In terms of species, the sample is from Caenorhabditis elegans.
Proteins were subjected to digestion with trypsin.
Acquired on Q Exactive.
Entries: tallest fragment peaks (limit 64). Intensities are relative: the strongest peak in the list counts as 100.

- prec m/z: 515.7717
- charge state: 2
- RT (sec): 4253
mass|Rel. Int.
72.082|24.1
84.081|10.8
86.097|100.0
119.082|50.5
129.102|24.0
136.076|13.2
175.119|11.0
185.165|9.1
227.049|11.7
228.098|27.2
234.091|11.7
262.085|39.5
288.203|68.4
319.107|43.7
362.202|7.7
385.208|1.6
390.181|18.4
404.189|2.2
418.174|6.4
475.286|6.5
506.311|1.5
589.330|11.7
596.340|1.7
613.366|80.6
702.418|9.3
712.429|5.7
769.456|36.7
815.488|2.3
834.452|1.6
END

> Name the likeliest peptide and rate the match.
TC(+57.02)GVPLDIR - very strong, 99%

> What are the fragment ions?
imm L/I = 86.097, y5 = 613.366, y2 = 288.203, b3 = 319.107, b2 = 262.085, y7 = 769.456, imm V = 72.082, a4 = 390.181, a2 = 234.091, y1 = 175.119, b4 = 418.174, y6 = 712.429, y5-NH3 = 596.340

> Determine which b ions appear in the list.
b2, b3 and b4.

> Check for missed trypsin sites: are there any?
It has none.